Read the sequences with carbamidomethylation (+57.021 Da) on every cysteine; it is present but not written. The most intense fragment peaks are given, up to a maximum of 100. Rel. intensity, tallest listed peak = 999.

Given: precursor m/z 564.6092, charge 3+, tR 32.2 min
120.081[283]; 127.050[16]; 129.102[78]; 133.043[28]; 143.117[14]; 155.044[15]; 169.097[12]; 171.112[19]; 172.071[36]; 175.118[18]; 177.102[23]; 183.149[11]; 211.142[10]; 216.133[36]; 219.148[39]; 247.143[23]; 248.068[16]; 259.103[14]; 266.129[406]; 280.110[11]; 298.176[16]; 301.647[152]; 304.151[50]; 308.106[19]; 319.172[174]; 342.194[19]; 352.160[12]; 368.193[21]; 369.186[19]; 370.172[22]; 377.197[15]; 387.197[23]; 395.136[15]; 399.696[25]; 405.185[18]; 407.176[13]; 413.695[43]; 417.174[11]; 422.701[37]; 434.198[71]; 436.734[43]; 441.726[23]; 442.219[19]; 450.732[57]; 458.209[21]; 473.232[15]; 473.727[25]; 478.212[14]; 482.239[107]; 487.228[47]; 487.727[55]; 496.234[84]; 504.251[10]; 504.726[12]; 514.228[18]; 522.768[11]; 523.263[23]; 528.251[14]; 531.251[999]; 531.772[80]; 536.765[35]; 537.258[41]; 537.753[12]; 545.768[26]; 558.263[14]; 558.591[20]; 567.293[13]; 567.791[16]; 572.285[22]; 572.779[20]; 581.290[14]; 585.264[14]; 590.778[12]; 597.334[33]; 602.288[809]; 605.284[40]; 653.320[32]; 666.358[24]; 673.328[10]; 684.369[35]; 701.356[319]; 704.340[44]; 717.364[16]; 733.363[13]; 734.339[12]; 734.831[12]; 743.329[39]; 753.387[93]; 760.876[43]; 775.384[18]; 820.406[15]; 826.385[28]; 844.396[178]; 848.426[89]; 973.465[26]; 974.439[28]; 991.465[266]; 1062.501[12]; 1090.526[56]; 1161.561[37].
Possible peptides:
1) GNSKPLSCFVAPDSGR | 99%
Molecular formula: C71H114N22O24S | Error: -2.3 ppm | Share of listed intensity explained: 83% | Observed mass: 1690.806 Da | Order not shown by the fragments: G1-N2, P5-L6, S14-G15
Fragment ions: 175.118 y1, 319.172 y3, 434.198 y4, 531.251 y5, 266.129 y5++, 602.288 y6, 301.647 y6++, 701.356 y7, 848.426 y8, 504.726 y9++, 653.320 y12++, 717.364 y13++, 760.876 y14++, 172.071 b2, 259.103 b3, 387.197 b4, 597.334 b6, 684.369 b7, 844.396 b8, 422.701 b8++, 991.465 b9, 496.234 b9++, 1090.526 b10, 545.768 b10++, 1161.561 b11, 581.290 b11++, 417.174 y4-NH3, 514.228 y5-NH3, 585.264 y6-NH3, 155.044 b2-NH3, 369.186 b4-H2O, 370.172 b4-NH3, 666.358 b7-H2O, 826.385 b8-H2O, 413.695 b8-H2O++, 973.465 b9-H2O, 974.439 b9-NH3, 487.228 b9-H2O++, 487.727 b9-NH3++, 536.765 b10-H2O++, 537.258 b10-NH3++, 572.285 b11-H2O++, 572.779 b11-NH3++, 143.117 int. VA-CO, 169.097 int. AP, 171.112 int. VA, 183.149 int. PL-CO, 211.142 int. PL, 216.133 int. SK, 219.148 int. FV-CO, 247.143 int. FV, 248.068 int. SC, 280.110 int. CF-CO, 298.176 int. PLS, 308.106 int. CF, 395.136 int. SCF, 407.176 int. CFV, 458.209 int. PLSC, 478.212 int. CFVA, 704.340 int. PLSCFV, 120.081 immonium F, 133.043 immonium C(cam)

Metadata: Recorded for this sample: run type: standard. Precursors were fragmented using HCD. The sample consists of synthetic peptides.